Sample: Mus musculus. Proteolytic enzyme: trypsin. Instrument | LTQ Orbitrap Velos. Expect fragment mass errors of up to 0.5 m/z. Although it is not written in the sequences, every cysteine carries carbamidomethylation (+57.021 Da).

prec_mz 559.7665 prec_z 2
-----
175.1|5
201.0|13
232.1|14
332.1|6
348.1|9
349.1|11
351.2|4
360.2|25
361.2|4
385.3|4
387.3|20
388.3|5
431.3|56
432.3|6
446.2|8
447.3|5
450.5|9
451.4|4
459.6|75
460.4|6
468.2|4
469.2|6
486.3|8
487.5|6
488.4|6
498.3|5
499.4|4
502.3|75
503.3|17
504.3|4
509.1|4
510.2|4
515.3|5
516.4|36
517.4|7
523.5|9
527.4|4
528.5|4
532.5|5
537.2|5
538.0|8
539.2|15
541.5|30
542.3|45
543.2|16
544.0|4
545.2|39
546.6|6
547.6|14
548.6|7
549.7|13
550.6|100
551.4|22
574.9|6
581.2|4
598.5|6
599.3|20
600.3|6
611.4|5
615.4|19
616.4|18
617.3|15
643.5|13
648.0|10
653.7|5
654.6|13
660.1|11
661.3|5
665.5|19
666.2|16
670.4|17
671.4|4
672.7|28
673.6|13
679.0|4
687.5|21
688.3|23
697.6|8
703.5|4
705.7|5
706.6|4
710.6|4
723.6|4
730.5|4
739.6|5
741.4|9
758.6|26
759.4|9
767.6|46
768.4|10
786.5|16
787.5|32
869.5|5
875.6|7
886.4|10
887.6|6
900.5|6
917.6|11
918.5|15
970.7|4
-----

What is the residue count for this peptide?
Residues: 11.

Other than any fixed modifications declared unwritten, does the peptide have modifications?
Yes, this peptide has oxidation on M1.

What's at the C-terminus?
It is arginine (R).

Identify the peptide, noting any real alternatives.
1. M[Oxidation]PGEEGAGKAR (95%)

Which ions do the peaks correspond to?
ion	m/z
y1	175.1
y4 or b4	431.3
y10²⁺	486.3
y5	502.3
y5 isotope	503.3
b5-H2O or y6-NH3	542.3
p-H2O²⁺	550.6
b6-H2O	599.3
b6-H2O isotope	600.3
b7-H2O or y7-H2O	670.4
b7 or y7	688.3